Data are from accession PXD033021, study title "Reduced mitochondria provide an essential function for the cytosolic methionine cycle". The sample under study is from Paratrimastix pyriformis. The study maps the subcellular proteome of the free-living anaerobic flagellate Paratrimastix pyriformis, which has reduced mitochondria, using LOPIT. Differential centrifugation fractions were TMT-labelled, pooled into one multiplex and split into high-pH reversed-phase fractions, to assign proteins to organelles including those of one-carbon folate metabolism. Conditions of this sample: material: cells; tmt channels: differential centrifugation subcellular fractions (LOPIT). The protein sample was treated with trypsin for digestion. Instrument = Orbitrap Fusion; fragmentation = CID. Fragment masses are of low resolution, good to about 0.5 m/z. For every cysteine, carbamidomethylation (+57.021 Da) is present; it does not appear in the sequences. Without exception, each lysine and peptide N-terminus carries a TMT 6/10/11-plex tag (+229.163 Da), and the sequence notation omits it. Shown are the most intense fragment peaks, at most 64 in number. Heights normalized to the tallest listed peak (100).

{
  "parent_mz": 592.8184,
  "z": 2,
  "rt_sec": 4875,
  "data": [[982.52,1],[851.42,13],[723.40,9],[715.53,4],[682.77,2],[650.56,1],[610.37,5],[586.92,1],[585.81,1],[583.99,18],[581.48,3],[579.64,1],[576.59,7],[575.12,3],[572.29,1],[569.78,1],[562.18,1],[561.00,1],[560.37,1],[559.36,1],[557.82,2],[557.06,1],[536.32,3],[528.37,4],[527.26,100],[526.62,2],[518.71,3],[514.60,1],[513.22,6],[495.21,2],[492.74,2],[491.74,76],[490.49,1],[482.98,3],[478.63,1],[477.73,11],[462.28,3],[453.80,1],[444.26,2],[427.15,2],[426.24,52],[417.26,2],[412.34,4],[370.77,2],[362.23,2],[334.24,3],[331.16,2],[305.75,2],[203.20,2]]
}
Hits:
1) QHDLQMAL | 99%
Modified residues: only the fixed ones
Error: +0.0 ppm
Explained intensity: 76%
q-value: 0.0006
Neutral mass: 1183.622 Da
Termini: one end was not made by the enzyme
Stretches of unproven order: Q1-D3
Interpreted peaks: 527.26 (b7^2+); 491.74 (b6^2+); 426.24 (b5^2+); 583.99 (precursor-18^2+); 851.42 (b5); 723.40 (b4); 610.37 (b3); 334.24 (y3); 462.28 (y4); 203.20 (y2); 362.23 (b4^2+); 444.26 (y4-18); 982.52 (b6)